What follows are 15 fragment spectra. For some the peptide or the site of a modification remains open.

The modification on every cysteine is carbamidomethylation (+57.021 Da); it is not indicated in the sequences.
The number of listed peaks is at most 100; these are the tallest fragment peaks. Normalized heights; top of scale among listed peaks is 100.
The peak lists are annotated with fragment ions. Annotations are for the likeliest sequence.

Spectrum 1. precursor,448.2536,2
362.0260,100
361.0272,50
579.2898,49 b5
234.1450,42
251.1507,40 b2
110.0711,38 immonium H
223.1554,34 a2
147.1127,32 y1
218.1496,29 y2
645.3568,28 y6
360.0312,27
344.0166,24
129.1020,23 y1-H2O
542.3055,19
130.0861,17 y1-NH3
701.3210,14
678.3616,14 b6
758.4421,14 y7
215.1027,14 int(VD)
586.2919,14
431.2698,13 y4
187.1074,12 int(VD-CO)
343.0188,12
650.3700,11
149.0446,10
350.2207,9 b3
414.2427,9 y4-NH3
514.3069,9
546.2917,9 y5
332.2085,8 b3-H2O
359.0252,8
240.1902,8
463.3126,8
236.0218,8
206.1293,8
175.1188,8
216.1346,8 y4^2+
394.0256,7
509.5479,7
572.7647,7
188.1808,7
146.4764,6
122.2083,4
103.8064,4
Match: HLVDNVAK
Chance of being right: 99%
Modifications: none
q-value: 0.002
Precursor neutral mass: 894.493 Da
Residues the ladder does not order: none

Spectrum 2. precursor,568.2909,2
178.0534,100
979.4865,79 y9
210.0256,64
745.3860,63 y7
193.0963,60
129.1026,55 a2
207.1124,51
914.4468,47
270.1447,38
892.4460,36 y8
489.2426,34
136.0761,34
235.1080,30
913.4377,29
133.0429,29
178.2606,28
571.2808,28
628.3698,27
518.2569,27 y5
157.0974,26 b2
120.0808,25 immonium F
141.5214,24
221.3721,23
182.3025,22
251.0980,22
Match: GVSFNIQGGEK
Chance of being right: 90%
Modifications: none
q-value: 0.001
From protein: ABC-type glutathione-S-conjugate transporter (MRP, Q7KTC0)
Position in protein: 1329-1339
Precursor neutral mass: 1134.567 Da
Residues the ladder does not order: G1-V2, N5-I6, Q7-K11

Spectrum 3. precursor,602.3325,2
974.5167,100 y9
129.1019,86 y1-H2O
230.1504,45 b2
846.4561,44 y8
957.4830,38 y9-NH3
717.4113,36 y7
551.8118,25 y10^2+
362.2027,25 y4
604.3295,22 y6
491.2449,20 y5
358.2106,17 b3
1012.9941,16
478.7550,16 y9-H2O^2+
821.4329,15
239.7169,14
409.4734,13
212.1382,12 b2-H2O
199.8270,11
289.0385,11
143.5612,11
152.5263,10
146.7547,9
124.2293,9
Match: TKQELLEGSAK
Chance of being right: 99%
Modifications: none
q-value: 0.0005
From protein: Tumor suppressor protein 101 (TSG101, Q9VVA7)
Position in protein: 280-290
Precursor neutral mass: 1202.650 Da
Residues the ladder does not order: G8-K11

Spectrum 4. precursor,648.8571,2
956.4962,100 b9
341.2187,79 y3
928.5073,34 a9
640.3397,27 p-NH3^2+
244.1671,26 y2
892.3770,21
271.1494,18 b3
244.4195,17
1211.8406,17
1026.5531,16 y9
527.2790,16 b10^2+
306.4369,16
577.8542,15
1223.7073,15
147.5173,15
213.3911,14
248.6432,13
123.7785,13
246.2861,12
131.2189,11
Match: GGRPPLYSQPPK
Chance of being right: 90%
Modifications: none
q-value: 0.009
Precursor neutral mass: 1295.700 Da
Residues the ladder does not order: G1-R3, P4-Q9, P11-K12

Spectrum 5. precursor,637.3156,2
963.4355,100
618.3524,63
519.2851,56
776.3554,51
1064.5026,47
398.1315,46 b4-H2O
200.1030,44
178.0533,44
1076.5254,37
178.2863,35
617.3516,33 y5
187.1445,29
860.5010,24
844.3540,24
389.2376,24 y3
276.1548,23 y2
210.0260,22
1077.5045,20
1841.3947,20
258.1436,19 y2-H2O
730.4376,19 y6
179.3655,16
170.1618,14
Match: EGNDQIVEIEK
Chance of being right: 90%
Modifications: none
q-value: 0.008
Precursor neutral mass: 1272.617 Da
Residues the ladder does not order: E1-Q5, V7-E8, E10-K11

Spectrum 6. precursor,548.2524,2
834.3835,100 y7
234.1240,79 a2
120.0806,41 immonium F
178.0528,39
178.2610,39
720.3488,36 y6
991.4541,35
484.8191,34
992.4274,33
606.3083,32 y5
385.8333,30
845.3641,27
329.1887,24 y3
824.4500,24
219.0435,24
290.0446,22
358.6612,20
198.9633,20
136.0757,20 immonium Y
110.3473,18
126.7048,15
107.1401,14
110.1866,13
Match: NFNNYNGPR
Chance of being right: 99%
Modifications: none
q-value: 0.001
From protein: 5'-3' exoribonuclease 2 homolog (Rat1, Q9VM71)
Position in protein: 880-888
Precursor neutral mass: 1094.490 Da
Residues the ladder does not order: N1-F2, Y5-N6, G7-R9

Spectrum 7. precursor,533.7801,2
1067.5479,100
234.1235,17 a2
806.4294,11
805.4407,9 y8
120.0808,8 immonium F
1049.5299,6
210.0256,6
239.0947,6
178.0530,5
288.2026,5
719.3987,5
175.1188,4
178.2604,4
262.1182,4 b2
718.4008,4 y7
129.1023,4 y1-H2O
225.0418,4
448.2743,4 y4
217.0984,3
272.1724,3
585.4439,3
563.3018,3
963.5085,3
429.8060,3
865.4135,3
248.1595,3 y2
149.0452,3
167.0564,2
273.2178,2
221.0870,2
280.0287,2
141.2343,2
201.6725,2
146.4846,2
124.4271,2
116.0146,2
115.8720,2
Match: NFSGVNTVTK
Chance of being right: 90%
Modifications: none
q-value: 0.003
From protein: Actin-related protein 3 (Arp3, P32392)
Position in protein: 255-264
Precursor neutral mass: 1065.546 Da
Residues the ladder does not order: N1-F2, G4-N6, T7-V8, T9-K10

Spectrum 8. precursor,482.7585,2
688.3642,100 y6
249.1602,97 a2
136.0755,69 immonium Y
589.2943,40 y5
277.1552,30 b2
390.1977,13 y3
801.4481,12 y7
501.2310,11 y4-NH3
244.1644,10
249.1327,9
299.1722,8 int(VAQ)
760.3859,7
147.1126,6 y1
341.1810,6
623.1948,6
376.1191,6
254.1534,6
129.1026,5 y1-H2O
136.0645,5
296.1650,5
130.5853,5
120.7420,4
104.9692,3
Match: YLVAQNEK
Chance of being right: 98%
Modifications: none
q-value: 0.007
From protein: N-alpha-acetyltransferase 40 (Naa40, Q9VAI4)
Position in protein: 95-102
Precursor neutral mass: 963.502 Da
Residues the ladder does not order: A4-Q5, N6-E7

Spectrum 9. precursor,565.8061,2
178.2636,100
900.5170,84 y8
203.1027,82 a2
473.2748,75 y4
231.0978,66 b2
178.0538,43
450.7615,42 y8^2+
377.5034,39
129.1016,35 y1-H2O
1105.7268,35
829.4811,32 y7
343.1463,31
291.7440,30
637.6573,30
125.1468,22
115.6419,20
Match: TEADLKPQTK
Chance of being right: 90%
Modifications: none
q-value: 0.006
From protein: Probable glutamine--tRNA ligase (GlnRS, Q9Y105)
Position in protein: 184-193
Precursor neutral mass: 1129.598 Da
Residues the ladder does not order: T1-E2, D4-K6, P7-K10

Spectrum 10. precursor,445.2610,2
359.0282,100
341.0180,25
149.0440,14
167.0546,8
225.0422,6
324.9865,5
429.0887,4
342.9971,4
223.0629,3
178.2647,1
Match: SAPLVQFK
Chance of being right: 60%
Precursor neutral mass: 888.507 Da

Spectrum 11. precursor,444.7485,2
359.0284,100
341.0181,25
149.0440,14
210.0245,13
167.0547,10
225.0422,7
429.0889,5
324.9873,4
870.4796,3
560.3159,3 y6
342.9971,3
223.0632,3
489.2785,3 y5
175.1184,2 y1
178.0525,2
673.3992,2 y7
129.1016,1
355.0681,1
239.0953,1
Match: QSLASVGAR
Chance of being right: 90%
Modifications: none
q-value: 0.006
From protein: RE07815p (Ugt317A1, Q9W228)
Position in protein: 108-116
Precursor neutral mass: 887.482 Da
Residues the ladder does not order: Q1-S2, S5-A8

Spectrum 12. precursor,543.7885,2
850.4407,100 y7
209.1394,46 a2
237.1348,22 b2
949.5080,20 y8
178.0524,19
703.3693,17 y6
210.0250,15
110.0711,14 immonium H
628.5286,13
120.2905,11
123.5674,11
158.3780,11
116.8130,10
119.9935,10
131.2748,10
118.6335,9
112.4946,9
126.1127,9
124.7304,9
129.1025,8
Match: HVFEATINR
Chance of being right: 90%
Modifications: none
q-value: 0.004
From protein: Ras modification protein ERF4 (Dmel\CG5447, A0A0B4KH14)
Position in protein: 58-66
Precursor neutral mass: 1085.562 Da
Residues the ladder does not order: E4-R9

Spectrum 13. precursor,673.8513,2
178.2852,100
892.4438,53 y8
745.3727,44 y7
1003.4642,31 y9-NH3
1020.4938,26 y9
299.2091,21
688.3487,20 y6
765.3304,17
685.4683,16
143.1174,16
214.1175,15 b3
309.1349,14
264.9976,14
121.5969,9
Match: GVGIQFGPDVTEK
Chance of being right: 90%
Modifications: none
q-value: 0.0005
From protein: protein-serine/threonine phosphatase (PpD3, Q9VH81)
Position in protein: 423-435
Precursor neutral mass: 1345.688 Da
Residues the ladder does not order: G1-G3, P8-K13

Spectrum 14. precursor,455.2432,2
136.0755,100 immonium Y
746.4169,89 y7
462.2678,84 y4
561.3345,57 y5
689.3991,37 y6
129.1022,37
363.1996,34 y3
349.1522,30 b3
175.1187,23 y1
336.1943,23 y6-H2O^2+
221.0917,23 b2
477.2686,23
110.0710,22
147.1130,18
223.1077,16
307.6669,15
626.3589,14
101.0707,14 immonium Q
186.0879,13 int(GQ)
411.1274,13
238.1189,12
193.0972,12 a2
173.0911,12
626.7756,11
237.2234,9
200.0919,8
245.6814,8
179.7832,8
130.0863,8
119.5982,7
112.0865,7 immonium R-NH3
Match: YGQVVSTR
Chance of being right: 99%
Modifications: none
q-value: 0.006
From protein: Protein alan shepard (shep, Q8MSV2)
Position in protein: 345-352
Precursor neutral mass: 908.472 Da
Residues the ladder does not order: S6-T7

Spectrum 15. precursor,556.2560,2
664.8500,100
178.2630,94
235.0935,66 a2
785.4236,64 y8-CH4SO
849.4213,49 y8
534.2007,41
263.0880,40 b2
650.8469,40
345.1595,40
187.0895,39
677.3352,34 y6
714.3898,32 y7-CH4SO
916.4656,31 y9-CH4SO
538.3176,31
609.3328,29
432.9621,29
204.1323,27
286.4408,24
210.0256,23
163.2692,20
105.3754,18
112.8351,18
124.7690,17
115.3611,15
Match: MMATGM(ox)NIAR
Chance of being right: 60%
Precursor neutral mass: 1110.497 Da

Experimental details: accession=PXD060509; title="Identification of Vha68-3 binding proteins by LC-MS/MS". Biological source: Drosophila melanogaster. The proteins were cleaved with trypsin. The peptides were measured on Orbitrap Fusion Lumos. These are deconvoluted peaks, so an ion of higher charge, the precursor included, can appear at its 1+ m/z.